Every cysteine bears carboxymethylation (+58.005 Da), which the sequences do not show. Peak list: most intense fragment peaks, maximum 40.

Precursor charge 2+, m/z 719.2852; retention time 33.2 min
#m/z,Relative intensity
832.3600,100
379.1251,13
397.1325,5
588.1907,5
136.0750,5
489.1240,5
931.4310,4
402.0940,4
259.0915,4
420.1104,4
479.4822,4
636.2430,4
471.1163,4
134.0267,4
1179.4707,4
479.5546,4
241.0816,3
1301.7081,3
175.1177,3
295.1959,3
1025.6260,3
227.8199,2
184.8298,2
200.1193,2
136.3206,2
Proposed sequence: EECSVPVCGQDR [secure]
Modified residues: only the fixed ones; Elemental formula: C55H88N16O25S2; Calculated monoisotopic mass: 1436.5548 Da; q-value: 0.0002; From protein: Prothrombin (F2, P00735); Residues: 180-191; Species: Bos taurus; Precursor neutral mass: 1436.556 Da
Fragment ions: 175.1177 -> y1 | 241.0816 -> b2-H2O | 259.0915 -> b2 | 402.0940 -> b3-H2O | 420.1104 -> b3 | 489.1240 -> b4-H2O | 588.1907 -> b5-H2O | 636.2430 -> y5 | 832.3600 -> y7 | 931.4310 -> y8 | 1179.4707 -> y10

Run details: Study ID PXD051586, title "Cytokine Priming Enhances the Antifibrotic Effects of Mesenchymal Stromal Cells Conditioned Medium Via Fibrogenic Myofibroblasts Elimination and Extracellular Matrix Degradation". Biological source: Homo sapiens. Sample details: strain: adipose-derived mesenchymal stromal cells; material: conditioned medium; treatment: none (resting); extract: proteins retained on 3 kDa filter. Proteins were subjected to digestion with trypsin. The spectra were recorded on Orbitrap Fusion.